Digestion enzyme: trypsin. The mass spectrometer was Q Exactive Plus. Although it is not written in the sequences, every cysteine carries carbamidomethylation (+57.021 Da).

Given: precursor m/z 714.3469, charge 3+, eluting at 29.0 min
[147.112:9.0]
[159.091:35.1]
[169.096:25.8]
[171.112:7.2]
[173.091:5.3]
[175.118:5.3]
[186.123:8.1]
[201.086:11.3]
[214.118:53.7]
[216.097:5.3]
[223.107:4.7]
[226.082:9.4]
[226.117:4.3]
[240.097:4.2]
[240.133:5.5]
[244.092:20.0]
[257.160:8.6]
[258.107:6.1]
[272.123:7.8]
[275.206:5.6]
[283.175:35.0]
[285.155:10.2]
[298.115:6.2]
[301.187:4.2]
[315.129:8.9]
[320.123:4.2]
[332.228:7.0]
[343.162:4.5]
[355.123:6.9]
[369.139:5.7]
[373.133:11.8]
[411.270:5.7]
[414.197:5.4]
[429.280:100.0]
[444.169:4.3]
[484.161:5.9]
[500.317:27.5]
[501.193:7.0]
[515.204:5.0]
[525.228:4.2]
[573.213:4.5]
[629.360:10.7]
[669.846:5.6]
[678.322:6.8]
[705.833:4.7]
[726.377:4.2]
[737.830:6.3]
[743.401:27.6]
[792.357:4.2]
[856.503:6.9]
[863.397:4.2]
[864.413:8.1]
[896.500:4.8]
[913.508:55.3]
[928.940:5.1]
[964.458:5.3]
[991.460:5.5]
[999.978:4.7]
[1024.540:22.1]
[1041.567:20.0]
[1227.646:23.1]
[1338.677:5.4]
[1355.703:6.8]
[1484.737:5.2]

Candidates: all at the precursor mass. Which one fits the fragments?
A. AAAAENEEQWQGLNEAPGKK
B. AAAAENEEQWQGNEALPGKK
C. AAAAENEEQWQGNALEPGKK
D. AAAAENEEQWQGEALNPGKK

Answer A: AAAAENEEQWQGLNEAPGKK. b and y ions matched in the spectrum: 19 for A, 17 for B, 17 for C and 17 for D.

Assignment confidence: 99%
Annotated peaks:
| m/z | ion |
|---|---|
| 147.112 | y1 |
| 275.206 | y2 |
| 332.228 | y3 |
| 429.280 | y4 |
| 500.317 | y5 |
| 629.360 | y6 |
| 743.401 | y7 |
| 913.508 | y9 |
| 1041.567 | y10 |
| 1227.646 | y11 |
| 1355.703 | y12 |
| 1484.737 | y13 |
| 864.413 | y15^2 |
| 928.940 | y16^2 |
| 964.458 | y17^2 |
| 999.978 | y18^2 |
| 214.118 | b3 |
| 285.155 | b4 |
| 414.197 | b5 |
| 411.270 | y4-H2O |
| 726.377 | y7-NH3 |
| 1024.540 | y10-NH3 |
| 1338.677 | y12-NH3 |
| 669.846 | y12-NH3^2 |
| 991.460 | y18-NH3^2 |
| 186.123 | a3 |
| 257.160 | a4 |
| 169.096 | int. AP |
| 171.112 | int. GL |
| 173.091 | int. AE-CO |
| 201.086 | int. AE |
| 216.097 | int. EN-CO |
| 226.082 | int. EN-H2O |
| 226.117 | int. APG |
| 240.097 | int. EQ-H2O |
| 244.092 | int. EN |
| 258.107 | int. EQ |
| 272.123 | int. AAE |
| 283.175 | int. PGK |
| 315.129 | int. AEN |
| 343.162 | int. AAAE |
| 355.123 | int. ENE-H2O |
| 373.133 | int. ENE |
| 444.169 | int. AENE |
| 501.193 | int. NEEQ |
| 159.091 | immonium W |